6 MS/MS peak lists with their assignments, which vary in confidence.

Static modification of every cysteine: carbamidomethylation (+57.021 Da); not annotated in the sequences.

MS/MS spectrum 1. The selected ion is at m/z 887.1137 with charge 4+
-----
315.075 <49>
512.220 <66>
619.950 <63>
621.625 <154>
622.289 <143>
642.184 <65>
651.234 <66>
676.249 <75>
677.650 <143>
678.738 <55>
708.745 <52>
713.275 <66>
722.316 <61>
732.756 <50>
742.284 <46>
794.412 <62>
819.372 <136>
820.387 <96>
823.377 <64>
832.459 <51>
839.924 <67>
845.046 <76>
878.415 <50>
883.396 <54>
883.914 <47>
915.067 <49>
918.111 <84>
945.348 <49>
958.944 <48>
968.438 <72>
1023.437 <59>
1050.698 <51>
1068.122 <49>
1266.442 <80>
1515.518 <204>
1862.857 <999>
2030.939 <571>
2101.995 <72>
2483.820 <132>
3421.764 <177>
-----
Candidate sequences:
#1 GN(deam)CFCYGHASECAPAPGAPAHAEGMVHGACICK 50%
Explained peaks:
b3-H2O: 315.075
y18+++: 621.625
y20+++: 677.650
y15++: 819.372
y17++: 883.396
y27+++: 915.067
y19-NH3++: 958.944
b11-H2O: 1266.442
b13: 1515.518
y18: 1862.857
y20: 2030.939
y21: 2101.995

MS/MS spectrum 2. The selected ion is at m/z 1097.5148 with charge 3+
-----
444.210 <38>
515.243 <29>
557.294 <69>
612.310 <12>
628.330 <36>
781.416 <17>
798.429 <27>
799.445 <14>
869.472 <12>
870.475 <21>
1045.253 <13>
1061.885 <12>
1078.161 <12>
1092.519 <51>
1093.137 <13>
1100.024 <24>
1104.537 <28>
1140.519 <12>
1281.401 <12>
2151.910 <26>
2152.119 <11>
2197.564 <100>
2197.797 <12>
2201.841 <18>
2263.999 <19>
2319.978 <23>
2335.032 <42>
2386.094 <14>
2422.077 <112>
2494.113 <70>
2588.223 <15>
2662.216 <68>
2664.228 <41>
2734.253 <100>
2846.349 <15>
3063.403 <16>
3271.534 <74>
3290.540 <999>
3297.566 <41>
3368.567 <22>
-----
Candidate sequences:
#1 LNTDIAGLASAIDM(ox)STNYNSDSLHFSN(deam)VFR 30%
#2 LNTDIAGLASAIDM(ox)STN(deam)YNSDSLHFSNVFR 25%
#3 LNTDIAGLASAIDM(ox)STNYN(deam)SDSLHFSNVFR 25%
The peaks do not settle the modification site.
Explained peaks for the leading candidate:
b4: 444.210
b5: 557.294
b6: 628.330
b8-NH3: 781.416
b8: 798.429
b9: 869.472
y19: 2263.999
y20: 2335.032
y21: 2422.077
y25: 2734.253
y28: 3063.403
prec: 3290.540

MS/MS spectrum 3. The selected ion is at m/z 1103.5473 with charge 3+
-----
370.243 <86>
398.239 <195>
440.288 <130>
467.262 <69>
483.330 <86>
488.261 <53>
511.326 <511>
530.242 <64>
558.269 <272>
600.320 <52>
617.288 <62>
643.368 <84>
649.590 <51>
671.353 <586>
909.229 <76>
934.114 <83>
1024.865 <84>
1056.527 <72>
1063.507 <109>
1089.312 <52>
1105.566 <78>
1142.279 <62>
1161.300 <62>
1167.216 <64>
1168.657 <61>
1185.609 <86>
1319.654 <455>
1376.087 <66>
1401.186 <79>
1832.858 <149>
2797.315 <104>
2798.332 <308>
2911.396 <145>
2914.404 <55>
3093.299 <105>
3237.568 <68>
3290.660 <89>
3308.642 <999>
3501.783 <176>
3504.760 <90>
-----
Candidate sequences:
#1 AALAALCPGDLIQAIN(deam)GESTELMTHLEAQNR 50%
#2 AALAALCPGDLIQ(deam)AINGESTELMTHLEAQNR 5%
The peaks do not settle the modification site.
Explained peaks for the leading candidate:
a5: 370.243
b5: 398.239
a6: 483.330
y4: 488.261
b6: 511.326
y5: 617.288
b7: 671.353
y19-NH3++: 1063.507
y24++: 1319.654
y25: 2798.332
y26: 2911.396
y30: 3237.568
prec: 3308.642

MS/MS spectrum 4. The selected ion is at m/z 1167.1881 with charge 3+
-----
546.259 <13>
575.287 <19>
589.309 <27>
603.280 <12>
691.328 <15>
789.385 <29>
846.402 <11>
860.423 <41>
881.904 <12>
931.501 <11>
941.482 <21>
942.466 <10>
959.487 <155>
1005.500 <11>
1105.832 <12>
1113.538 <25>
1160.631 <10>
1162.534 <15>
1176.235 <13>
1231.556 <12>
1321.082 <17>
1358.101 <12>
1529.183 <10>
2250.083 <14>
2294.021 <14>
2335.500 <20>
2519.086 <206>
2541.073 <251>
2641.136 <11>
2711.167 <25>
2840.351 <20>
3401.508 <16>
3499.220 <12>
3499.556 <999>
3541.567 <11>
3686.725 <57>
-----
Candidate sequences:
#1 VSGISMDVAVPEETGQDPALEVEQCSCPPGYR, carrying a sodium ion in place of a proton (+21.982 Da) at an undetermined site 40%
Explained peaks:
b6: 575.287
y5: 589.309
b8: 789.385
b9: 860.423
y15++: 881.904
b10-H2O: 941.482
b10: 959.487
y22: 2541.073
y24: 2711.167
prec: 3499.556

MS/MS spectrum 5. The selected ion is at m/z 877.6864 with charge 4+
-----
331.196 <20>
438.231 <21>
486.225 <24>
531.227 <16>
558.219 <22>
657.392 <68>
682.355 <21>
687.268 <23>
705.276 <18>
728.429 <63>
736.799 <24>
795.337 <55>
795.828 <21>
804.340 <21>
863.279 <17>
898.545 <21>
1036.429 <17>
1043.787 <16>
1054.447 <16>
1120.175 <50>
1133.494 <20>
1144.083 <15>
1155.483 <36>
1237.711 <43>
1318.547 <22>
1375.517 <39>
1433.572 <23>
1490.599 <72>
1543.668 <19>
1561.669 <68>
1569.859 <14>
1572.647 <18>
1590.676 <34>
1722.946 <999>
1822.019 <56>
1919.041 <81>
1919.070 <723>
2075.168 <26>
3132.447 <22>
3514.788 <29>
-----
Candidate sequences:
#1 EEGPYEVEVTYDGVPVPGSPFPLEAVAPTKPSK + a sodium ion in place of a proton (+21.982 Da) (site open) 40%
Explained peaks:
y3: 331.196
b5-H2O: 558.219
y6: 657.392
b6-H2O: 687.268
b6: 705.276
y7: 728.429
b7: 804.340
y9: 898.545
b9-H2O: 1036.429
b9: 1054.447
b10: 1155.483
y12: 1237.711
b11: 1318.547
b12: 1433.572
b13: 1490.599
y17: 1722.946
y18: 1822.019
y19: 1919.070
y21: 2075.168

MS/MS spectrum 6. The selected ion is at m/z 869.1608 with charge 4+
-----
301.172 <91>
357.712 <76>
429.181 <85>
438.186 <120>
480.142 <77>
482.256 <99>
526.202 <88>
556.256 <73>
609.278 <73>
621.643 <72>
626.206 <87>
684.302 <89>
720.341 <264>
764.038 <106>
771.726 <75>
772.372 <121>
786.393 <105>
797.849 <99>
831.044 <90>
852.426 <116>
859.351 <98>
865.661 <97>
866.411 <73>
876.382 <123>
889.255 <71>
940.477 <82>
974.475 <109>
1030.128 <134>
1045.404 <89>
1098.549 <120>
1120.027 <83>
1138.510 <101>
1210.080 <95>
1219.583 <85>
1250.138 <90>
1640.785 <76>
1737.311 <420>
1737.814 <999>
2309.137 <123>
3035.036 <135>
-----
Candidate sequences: no reliable match

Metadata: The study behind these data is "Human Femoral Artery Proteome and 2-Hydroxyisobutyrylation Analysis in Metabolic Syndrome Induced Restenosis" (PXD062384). Organism(s): Homo sapiens. The protease here was trypsin. Recorded on timsTOF Pro. Note that fragments of known charge are reported as if singly charged.